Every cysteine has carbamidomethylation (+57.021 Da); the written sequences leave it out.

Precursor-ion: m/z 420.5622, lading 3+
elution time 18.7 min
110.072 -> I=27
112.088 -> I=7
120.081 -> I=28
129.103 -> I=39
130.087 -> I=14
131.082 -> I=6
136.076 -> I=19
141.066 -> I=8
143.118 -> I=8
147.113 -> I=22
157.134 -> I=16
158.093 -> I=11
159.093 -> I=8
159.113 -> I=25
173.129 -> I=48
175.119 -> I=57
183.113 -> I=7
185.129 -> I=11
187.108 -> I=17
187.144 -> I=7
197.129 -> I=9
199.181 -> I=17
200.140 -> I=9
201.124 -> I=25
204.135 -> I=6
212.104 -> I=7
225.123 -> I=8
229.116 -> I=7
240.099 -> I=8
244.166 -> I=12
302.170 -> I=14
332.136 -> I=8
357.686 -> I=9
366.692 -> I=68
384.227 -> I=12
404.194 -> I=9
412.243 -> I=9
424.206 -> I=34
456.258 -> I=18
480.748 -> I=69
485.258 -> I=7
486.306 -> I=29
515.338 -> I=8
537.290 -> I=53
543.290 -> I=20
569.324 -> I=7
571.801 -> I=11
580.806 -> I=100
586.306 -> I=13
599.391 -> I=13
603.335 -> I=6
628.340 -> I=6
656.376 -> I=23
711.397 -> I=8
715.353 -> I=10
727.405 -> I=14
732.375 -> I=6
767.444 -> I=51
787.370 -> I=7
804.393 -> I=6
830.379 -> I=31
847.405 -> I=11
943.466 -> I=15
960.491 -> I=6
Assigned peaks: y1 +R 175.119 | y5 603.335 | y5^2 302.170 | y6 +E 732.375 | y6^2 366.692 | y7 +D 847.405 | y7^2 424.206 | y8 +I 960.491 | y8^2 480.748 | y9^2 +I 537.290 | y10^2 +S 580.806 | b2 +VS 187.108 | b10^2 543.290 | y1-NH3 158.093 | y4-NH3 485.258 | y5-NH3 586.306 | y6-NH3 715.353 | y6-H2O^2 357.686 | y7-NH3 830.379 | y8-NH3 943.466 | y10-H2O^2 571.801 | a2 159.113 | internal-SI-CO 173.129 | internal-SI-H2O 183.113 | internal-SI 201.124 | imm(R-NH3) 112.088
First choice: VSIIDETNGRR, probability 0.99
Modified residues: none | Chemical formula: C51H90N18O19 | Mass error: +1.4 ppm | Share of listed intensity explained: 57% | Backbone bonds with an ion: 7 of 10 | Observed mass: 1258.665 Da | Stretches of unproven order: T7-R10

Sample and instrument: Digestion enzyme: trypsin. Measured on Orbitrap Fusion Lumos (HCD).